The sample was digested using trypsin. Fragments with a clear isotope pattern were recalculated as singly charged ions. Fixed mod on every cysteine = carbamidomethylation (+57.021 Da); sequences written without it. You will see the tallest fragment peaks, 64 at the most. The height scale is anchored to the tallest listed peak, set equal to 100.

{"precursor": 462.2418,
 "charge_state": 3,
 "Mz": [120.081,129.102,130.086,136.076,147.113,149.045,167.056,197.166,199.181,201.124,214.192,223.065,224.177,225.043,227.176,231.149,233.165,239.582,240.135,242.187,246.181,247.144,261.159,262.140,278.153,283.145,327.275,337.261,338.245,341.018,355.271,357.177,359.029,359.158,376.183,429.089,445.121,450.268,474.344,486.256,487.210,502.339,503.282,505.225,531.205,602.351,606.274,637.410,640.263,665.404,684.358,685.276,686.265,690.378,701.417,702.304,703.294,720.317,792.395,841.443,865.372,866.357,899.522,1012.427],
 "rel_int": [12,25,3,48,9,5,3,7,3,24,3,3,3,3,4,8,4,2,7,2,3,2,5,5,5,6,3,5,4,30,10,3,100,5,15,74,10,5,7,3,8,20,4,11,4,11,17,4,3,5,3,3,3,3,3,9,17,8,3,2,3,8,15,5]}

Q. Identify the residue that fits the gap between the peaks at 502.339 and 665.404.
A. The distance between the peaks is 163.065, which fits the residue mass of tyrosine (Y), 163.063.

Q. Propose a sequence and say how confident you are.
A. KIIFYNTENDK
Conf.: very high, 99%

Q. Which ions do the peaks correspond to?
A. 120.081 (imm(F)), 129.102 (y1-H2O), 130.086 (y1-NH3), 136.076 (imm(Y)), 147.113 (y1), 214.192 (a2), 224.177 (b2-H2O), 242.187 (b2), 262.140 (y2), 327.275 (a3), 337.261 (b3-H2O), 338.245 (b3-NH3), 355.271 (b3), 359.158 (y3-NH3), 376.183 (y3), 474.344 (a4), 487.210 (y4-H2O), 502.339 (b4), 505.225 (y4), 606.274 (y5), 637.410 (a5), 665.404 (b5), 702.304 (y6-H2O), 703.294 (y6-NH3), 720.317 (y6), 865.372 (y7-H2O), 866.357 (y7-NH3)

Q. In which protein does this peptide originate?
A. Rho-associated protein kinase let-502 (LOC118273703, A0A9R0DTQ2, Spodoptera frugiperda), residues 1138 to 1148; it is shared, with other genes numbering 1.

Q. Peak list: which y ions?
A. y1, y2, y3, y4, y5 and y6.

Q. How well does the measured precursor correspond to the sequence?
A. Compared with the calculated m/z (462.2418), the error amounts to +0.1 ppm.

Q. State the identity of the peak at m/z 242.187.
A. You are looking at b2 at m/z 242.187, which corresponds to the first 2 residues (KI), charge 1+.